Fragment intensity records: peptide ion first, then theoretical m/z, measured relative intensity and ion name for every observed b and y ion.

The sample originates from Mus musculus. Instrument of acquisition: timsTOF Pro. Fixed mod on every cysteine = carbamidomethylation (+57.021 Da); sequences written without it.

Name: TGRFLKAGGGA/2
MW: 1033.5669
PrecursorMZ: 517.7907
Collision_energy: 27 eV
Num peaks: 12
315.178 23 b3
332.156 29 y5
460.251 32 y6
462.246 40 b4
573.336 22 y7
575.330 100 b5
703.425 39 b6
720.404 28 y8
774.462 52 b7
831.484 16 b8
888.505 14 b9
933.526 25 y10

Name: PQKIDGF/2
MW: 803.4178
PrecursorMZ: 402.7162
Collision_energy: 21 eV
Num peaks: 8
338.135 30 y3
354.214 30 b3
451.219 20 y4
467.298 23 b4
579.314 58 y5
582.325 33 b5
639.346 25 b6
707.372 100 y6

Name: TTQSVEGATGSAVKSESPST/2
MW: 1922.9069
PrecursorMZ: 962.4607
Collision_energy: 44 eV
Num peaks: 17
304.150 100 y3
331.161 53 b3
391.182 43 y4
418.193 12 b4
517.262 16 b5
520.225 43 y5
607.257 33 y6
646.304 41 b6
703.326 32 b7
735.352 45 y7
774.363 57 b8
834.420 17 y8
875.411 34 b9
905.457 21 y9
932.432 15 b10
992.490 32 y10
1049.511 28 y11

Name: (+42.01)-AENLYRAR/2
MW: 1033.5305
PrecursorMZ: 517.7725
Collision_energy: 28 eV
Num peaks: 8
357.140 71 b3
470.225 49 b4
565.320 60 y4
678.405 46 y5
789.389 100 b6
792.448 58 y6
860.426 52 b7
921.490 21 y7

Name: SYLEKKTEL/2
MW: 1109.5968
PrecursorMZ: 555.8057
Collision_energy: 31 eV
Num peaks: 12
362.192 5 y3
364.187 29 b3
490.287 39 y4
493.229 13 b4
618.382 52 y5
621.324 7 b5
747.425 100 y6
749.419 28 b6
850.467 16 b7
860.509 94 y7
979.509 15 b8
1023.572 6 y8

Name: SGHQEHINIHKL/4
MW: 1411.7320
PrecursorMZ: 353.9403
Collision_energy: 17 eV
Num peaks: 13
395.186 100 b7(2+)
397.256 46 y3
410.178 35 b4
437.767 87 y7(2+)
452.207 66 b8(2+)
502.288 16 y8(2+)
508.749 71 b9(2+)
510.340 39 y4
539.221 18 b5
566.317 46 y9(2+)
624.383 30 y5
676.280 52 b6
737.467 29 y6

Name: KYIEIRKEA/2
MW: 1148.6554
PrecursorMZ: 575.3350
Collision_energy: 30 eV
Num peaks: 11
347.193 33 y3
405.250 22 b3
503.294 44 y4
534.292 22 b4
616.378 32 y5
647.376 13 b5
745.420 91 y6
803.477 25 b6
858.504 100 y7
931.572 10 b7
1021.568 60 y8

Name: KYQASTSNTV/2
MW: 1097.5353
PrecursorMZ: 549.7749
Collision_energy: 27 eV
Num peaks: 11
420.209 51 y4
420.224 42 b3
491.261 69 b4
521.257 9 y5
578.293 72 b5
608.289 57 y6
679.326 11 y7
679.341 55 b6
766.373 100 b7
880.416 88 b8
981.464 88 b9

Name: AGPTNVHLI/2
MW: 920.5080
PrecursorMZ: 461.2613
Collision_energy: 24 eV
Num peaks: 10
382.245 60 y3
441.209 26 b5
481.313 12 y4
540.278 26 b6
595.356 39 y5
677.337 26 b7
696.404 100 y6
790.421 25 b8
793.457 38 y7
850.478 51 y8

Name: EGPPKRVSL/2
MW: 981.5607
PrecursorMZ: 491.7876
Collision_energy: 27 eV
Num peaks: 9
474.303 21 y4
509.272 7 b5
602.398 30 y5
665.373 7 b6
699.451 100 y6
764.441 8 b7
796.504 13 y7
851.473 13 b8
853.525 2 y8

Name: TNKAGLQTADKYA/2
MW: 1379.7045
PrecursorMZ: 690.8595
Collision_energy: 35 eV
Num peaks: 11
415.230 100 b4
496.240 65 y4
585.336 72 b6
668.325 28 y6
713.394 24 b7
796.384 25 y7
814.442 10 b8
885.479 69 b9
966.489 65 y9
1000.506 47 b10
1037.526 60 y10

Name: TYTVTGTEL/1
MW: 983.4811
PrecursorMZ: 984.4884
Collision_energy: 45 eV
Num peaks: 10
362.192 87 y3
366.166 69 b3
465.234 100 b4
520.261 83 y5
566.282 98 b5
619.330 84 y6
623.304 49 b6
720.377 45 y7
724.351 90 b7
853.394 45 b8

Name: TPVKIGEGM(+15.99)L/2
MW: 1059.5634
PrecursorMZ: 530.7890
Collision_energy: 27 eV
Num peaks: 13
298.176 42 b3
426.271 38 b4
465.201 59 y4
522.223 50 y5
539.355 57 b5
596.377 21 b6
635.307 100 y6
725.419 7 b7
763.402 38 y7
782.441 54 b8
862.470 33 y8
929.476 51 b9
959.523 47 y9

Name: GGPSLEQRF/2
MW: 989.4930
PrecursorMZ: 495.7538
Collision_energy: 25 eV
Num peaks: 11
299.135 31 b4
322.187 20 y2
412.219 38 b5
450.246 45 y3
541.262 26 b6
579.289 71 y4
669.320 10 b7
692.373 100 y5
779.405 79 y6
825.421 21 b8
876.457 15 y7